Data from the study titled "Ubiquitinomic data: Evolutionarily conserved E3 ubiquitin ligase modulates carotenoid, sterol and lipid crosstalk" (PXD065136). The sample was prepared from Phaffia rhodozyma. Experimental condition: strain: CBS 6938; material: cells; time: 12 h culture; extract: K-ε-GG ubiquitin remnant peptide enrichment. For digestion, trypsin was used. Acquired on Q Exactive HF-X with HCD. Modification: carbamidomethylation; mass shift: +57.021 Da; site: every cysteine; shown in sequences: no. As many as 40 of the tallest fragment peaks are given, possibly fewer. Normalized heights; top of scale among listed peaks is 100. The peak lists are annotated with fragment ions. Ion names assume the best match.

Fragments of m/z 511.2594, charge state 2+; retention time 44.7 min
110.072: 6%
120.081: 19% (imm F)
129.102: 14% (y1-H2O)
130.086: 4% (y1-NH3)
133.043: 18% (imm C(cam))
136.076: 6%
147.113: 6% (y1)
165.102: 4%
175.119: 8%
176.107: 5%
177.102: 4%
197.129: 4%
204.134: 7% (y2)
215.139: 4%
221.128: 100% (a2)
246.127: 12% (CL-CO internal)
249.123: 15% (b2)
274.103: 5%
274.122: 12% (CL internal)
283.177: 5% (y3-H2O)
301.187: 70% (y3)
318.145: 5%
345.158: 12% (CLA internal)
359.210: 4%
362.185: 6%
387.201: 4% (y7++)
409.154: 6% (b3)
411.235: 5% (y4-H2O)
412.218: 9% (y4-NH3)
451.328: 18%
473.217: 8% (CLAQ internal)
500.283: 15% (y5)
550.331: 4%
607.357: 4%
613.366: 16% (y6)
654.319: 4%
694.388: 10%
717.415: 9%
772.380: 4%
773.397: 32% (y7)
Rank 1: TFCLAQPGK
Confidence in the match: very strong, 99%
Modifications: only the fixed ones
Calculated monoisotopic mass: 1020.5063 Da
Precursor mass error: -2.0 ppm
Cleavages seen: 6 of 8
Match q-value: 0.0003
Source protein: Transcription elongation factor SPT6 (A0A0F7SV41)
Position in protein: 1439-1447
Protein's organism: Phaffia rhodozyma